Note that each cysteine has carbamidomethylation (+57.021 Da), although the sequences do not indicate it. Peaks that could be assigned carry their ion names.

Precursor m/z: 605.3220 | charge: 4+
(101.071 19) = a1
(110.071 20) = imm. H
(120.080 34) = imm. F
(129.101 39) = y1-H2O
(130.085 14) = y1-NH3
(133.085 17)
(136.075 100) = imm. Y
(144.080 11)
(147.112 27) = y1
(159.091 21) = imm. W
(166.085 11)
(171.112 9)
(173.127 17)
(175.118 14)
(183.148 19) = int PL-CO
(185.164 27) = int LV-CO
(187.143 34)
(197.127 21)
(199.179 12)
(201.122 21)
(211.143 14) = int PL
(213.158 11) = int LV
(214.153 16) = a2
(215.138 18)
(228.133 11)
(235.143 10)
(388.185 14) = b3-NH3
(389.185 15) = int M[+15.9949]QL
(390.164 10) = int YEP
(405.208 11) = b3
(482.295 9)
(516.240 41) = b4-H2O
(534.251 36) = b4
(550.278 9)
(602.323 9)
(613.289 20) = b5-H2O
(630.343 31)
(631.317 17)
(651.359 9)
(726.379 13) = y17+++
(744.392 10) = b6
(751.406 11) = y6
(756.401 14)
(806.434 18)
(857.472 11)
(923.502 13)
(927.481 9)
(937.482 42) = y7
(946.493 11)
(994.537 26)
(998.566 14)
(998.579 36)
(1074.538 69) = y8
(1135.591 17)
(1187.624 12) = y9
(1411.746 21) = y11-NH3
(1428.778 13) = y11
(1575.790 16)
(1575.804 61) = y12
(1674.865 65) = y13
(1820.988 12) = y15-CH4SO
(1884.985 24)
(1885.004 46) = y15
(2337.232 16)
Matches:
1. QLYEPLVM[+15.9949]QLIHWFTNNKK (prob. 99%)
Modified residues: oxidation on M8; Calculated mass: 2417.2566 Da; Intensity explained: 63%; Backbone bonds with an ion: 11 of 18; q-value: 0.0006; Organism: Homo sapiens; Neutral mass: 2417.259 Da

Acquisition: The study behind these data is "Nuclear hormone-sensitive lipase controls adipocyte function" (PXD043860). Sample from Homo sapiens. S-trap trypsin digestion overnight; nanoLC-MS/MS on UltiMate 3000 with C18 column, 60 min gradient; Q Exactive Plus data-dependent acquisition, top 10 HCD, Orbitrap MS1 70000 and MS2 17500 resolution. For digestion, trypsin was used. Fragment m/z values are singly charged equivalents where a charge could be assigned, and as recorded otherwise.